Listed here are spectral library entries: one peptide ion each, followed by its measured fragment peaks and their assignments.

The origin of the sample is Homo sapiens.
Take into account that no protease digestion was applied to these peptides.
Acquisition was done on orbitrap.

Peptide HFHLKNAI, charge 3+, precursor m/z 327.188
70.066   3
72.082   4
74.061   1
84.045   1
84.082   11 imm K-NH3
86.097   100 imm L/I
87.056   1 imm N
88.040   2
98.985   95
110.072   41 imm H
116.995   2
120.081   3 imm F
129.102   19
132.102   10 y1
136.076   3
137.132   7
138.066   3
155.118   1
158.092   1
174.993   50
185.165   2
186.087   2
199.181   3
208.108   2
211.600   2 b3++
223.156   8
227.175   1
242.185   2
251.000   7
251.150   19
257.140   5 a2
262.149   1
268.177   3
285.135   9 b2
314.180   1 internal KNA
332.189   2 b5++
344.976   4
346.224   14
364.235   10
375.236   6
389.213   2 b6++
390.247   3
394.198   7 a3
398.215   2 internal FHL
404.184   11 b3-H2O
422.193   4 b3
426.214   4
445.272   1 y4
447.345   1
475.276   1
486.305   4
503.330   17
523.255   1
535.269   2 b4
552.295   1
616.415   8
617.407   2
729.501   3
759.404   2 b6-H2O
848.452   4 b7
866.564   7
933.537   2
1047.524   3
Reliability: confident, 99%

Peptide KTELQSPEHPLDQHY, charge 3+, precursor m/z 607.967
129.094   36
130.106   7
136.076   59 imm Y
156.077   6
165.055   18
182.082   26 y1
183.149   12 internal PL-CO
195.112   5
197.130   5
199.071   5
199.108   7 internal PE-CO
203.103   9 internal TE-CO
211.143   7 internal PL
215.139   5
218.452   13
221.104   8
227.102   5 internal PE
231.098   29 internal TE
242.150   10 internal LQ
249.098   21 internal EH-H2O
267.109   10 internal EH
301.130   6 y2-H2O
313.167   21
319.141   41 y2
326.172   16 internal PLD
341.268   6
344.182   9 internal TEL
348.168   32
364.163   5 internal PEH
369.258   22
386.685   6 y6++
398.204   11
423.272   9
427.211   13
429.188   18 y3-H2O
430.173   30 y3-NH3
447.200   17 y3
454.231   13 internal PLDQ
477.209   33
494.242   18
525.771   5 b9++
562.228   14 y4
563.300   6
590.295   6
591.284   24
649.421   5
675.311   7 y5
677.411   32
687.368   6 b6
689.327   7 internal PEHPLD
754.355   6 y6-H2O
772.365   100 y6
895.449   7 b8-H2O
909.429   6 y7
913.468   39 b8
1022.524   6 a9
1050.529   26 b9
1135.521   19 y9
1146.565   6
1168.613   6
1222.557   17 y10
1247.590   5
1375.703   17 b12
1655.241   5
Reliability: confident, 99%